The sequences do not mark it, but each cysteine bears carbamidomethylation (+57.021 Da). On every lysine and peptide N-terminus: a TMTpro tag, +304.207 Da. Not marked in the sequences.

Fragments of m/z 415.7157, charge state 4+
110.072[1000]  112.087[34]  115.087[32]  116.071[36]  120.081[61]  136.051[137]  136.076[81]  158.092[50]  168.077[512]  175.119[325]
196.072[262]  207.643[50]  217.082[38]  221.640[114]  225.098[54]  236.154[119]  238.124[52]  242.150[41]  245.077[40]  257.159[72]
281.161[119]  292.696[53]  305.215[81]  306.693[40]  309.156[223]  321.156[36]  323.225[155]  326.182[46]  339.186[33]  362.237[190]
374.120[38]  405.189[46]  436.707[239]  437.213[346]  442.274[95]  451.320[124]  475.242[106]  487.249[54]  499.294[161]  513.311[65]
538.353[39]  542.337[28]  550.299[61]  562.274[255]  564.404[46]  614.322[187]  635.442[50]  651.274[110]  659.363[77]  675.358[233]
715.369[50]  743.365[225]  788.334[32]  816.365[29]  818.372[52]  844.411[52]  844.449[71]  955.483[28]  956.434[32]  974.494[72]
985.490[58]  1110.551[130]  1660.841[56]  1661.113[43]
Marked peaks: y1 +R = 175.119, y3 +HY = 475.242, y3 2+ = 238.124, y4 +S = 562.274, y5 +L = 675.358, b1 +G = 362.237, b2 +H = 499.294, b3 +D = 614.322, b4 +E = 743.365, b5 2+ +E = 436.707, b6 +L = 985.490, y1-NH3 = 158.092, y2-NH3 = 321.156, a4 = 715.369, int. DE-CO = 217.082, int. SH = 225.098, int. DE = 245.077, int. DEE = 374.120, H immonium = 110.072, R-NH3 immonium = 112.087, Y immonium = 136.076, cleaved tag = 305.215
Suggested sequence: GHDEELLSHYR (confidence 99%)
Precursor mass error: -0.0 ppm
Matched intensity: 48%
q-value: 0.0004
Species: Python bivittatus

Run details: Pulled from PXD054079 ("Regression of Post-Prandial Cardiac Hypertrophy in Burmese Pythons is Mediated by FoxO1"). Material from Python bivittatus was analysed. Sample details: material: heart ventricle tissue; mixed: pooled feeding timepoints (TMT multiplex). The enzyme used for digestion was trypsin. Recorded on Q Exactive HF-X. Peaks come from MaxQuant's processed lists, in which most multiply charged fragments are given as 1+.